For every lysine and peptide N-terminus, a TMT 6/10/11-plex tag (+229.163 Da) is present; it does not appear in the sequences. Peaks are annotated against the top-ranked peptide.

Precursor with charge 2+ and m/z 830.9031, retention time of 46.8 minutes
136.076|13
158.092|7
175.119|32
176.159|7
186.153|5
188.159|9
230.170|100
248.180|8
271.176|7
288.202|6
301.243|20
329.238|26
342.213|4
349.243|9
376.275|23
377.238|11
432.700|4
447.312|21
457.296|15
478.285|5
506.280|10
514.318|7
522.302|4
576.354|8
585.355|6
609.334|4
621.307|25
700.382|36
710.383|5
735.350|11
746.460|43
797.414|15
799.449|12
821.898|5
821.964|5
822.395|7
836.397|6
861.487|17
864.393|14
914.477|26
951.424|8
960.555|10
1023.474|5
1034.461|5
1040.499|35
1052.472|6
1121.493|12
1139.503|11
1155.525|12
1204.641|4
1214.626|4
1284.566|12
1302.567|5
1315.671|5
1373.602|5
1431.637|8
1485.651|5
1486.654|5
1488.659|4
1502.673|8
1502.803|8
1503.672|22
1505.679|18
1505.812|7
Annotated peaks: 175.119: y1; 288.202: y2; 522.302: y4; 609.334: y5; 710.383: y6; 797.414: y7; 1040.499: y9; 1155.525: y10; 1284.566: y11; 377.238: b1; 506.280: b2; 621.307: b3; 735.350: b4; 864.393: b5; 951.424: b6; 1052.472: b7; 1139.503: b8; 1302.567: b9; 1373.602: b10; 158.092: y1-NH3; 271.176: y2-NH3; 342.213: y3-NH3; 1023.474: y9-NH3; 1034.461: b7-H2O; 1121.493: b8-H2O; 349.243: a1; 478.285: a2; 836.397: a5; 821.898: precursor-H2O++; 822.395: precursor-NH3++; 136.076: Imm-Y; 230.170: intact tag
Peptide: FEDNESTSYALR
Reliability: 0.99
Runners-up: none found
Calculated monoisotopic mass: 1659.7943 Da
Error: -1.6 ppm
Matched intensity: 51%
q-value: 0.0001
Observed mass: 1659.792 Da

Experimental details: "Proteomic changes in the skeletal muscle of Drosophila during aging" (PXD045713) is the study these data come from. This sample is of Drosophila melanogaster origin. The sample: run type: fraction series; strain: w1118; material: thorax (skeletal muscle), male; mixed conditions: age 1 week and 8 weeks; fraction: 6. Digestion: trypsin. MS/MS on Orbitrap Fusion, fragmentation by HCD.